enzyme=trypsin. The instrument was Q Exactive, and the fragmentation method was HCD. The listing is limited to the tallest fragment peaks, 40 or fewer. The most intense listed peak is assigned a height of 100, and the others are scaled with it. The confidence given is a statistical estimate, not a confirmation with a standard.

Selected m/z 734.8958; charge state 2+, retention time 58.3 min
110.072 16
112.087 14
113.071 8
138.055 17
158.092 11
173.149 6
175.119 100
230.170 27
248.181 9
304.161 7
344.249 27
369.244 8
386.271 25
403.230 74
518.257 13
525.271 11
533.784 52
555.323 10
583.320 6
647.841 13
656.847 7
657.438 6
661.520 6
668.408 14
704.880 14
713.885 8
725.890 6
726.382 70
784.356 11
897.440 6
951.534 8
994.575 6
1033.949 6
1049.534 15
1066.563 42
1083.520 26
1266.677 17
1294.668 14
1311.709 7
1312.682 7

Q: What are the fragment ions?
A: y_1 +R = 175.119, y_2 +E = 304.161, y_3 +V = 403.230, y_4 +D = 518.257, y_6 +HE = 784.356, y_7 +I = 897.440, y_8 +W = 1083.520, b_1 +[TMT6plex]-R = 386.271, b_5 = 951.534, b_6 +D = 1066.563, b_6^2+ = 533.784, b_7^2+ +V = 583.320, b_8 +E = 1294.668, b_8^2+ = 647.841, y_1-17 = 158.092, b_2-17 = 555.323, b_3-17 = 668.408, b_6-17 = 1049.534, b_6-17^2+ = 525.271, a_3 = 657.438, a_8 = 1266.677, parent-18^2+ = 725.890, parent-17^2+ = 726.382, immonium H = 110.072, immonium R-17 = 112.087, whole tag = 230.170

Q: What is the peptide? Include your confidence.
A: [TMT6plex]-RWIHEDVER - 99%

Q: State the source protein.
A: Calumenin (Calu, O35887), residues 103 to 111.

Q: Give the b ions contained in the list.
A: b1, b5, b6, b7 and b8.

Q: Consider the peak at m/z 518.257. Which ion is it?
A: That peak, m/z 518.257, is y_4: the last 4 residues (DVER), charge 1+.

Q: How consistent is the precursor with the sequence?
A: Compared with the calculated m/z (734.8966), the error amounts to -1.0 ppm.